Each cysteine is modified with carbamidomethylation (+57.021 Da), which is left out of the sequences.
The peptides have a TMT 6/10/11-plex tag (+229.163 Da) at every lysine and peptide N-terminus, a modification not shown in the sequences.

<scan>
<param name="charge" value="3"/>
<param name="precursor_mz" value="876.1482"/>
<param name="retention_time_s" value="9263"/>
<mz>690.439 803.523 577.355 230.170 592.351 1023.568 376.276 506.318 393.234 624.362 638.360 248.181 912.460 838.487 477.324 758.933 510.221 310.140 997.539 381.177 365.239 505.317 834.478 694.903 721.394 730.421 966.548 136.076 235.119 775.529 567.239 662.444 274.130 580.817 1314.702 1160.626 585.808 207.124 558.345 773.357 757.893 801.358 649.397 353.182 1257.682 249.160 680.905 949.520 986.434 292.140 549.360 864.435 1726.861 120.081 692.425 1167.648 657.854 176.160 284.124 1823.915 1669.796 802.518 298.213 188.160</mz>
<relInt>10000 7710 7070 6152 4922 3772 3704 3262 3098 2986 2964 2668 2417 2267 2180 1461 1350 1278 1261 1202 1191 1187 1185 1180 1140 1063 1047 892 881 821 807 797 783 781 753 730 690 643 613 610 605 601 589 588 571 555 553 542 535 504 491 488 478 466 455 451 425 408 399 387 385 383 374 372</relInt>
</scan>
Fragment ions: 376.276 -> y1 +K | 505.317 -> y2 +E | 592.351 -> y3 +S | 838.487 -> y5 +FV | 966.548 -> y6 +Q | 1023.568 -> y7 +G | 1160.626 -> y8 +H | 580.817 -> y8²⁺ | 1257.682 -> y9 +P | 1314.702 -> y10 +G | 657.854 -> y10²⁺ | 757.893 -> y12²⁺ +AE | 1726.861 -> y14 +PD | 1823.915 -> y15 +P | 912.460 -> y15²⁺ | 393.234 -> b1 +Y | 506.318 -> b2 +L | 577.355 -> b3 +A | 690.439 -> b4 +L | 803.523 -> b5 +L | 949.520 -> y6-NH3 | 365.239 -> a1 | 549.360 -> a3 | 662.444 -> a4 | 775.529 -> a5 | 207.124 -> int(PH-CO) | 235.119 -> int(PH) | 284.124 -> int(PDA) | 292.140 -> int(GPH) | 298.213 -> int(LAL) | 310.140 -> int(PPD) | 381.177 -> int(PPDA) | 510.221 -> int(PPDAE) | 567.239 -> int(PPDAEG) | 120.081 -> imm F | 136.076 -> imm Y | 230.170 -> whole tag
Top candidate: YLALLPPDAEGPHGQFVSEK 99%
Modifications: only the fixed ones
Chemical formula: C116[13C]8H190N26[15N]2O34
Precursor mass error: +0.7 ppm
Explained intensity: 73%
Bonds covered: 16 of 19

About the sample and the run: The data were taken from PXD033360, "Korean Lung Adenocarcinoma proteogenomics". The sample analysed here came from Homo sapiens. Experimental condition: material: lung tissue; clinical group: never-smoker lung adenocarcinoma without EGFR or ALK alteration; extract: tryptic peptides, high-pH reversed-phase fraction, global proteome; fraction: 4. Protein cleavage by trypsin. For these measurements the instrument was Q Exactive and fragmentation was done by HCD.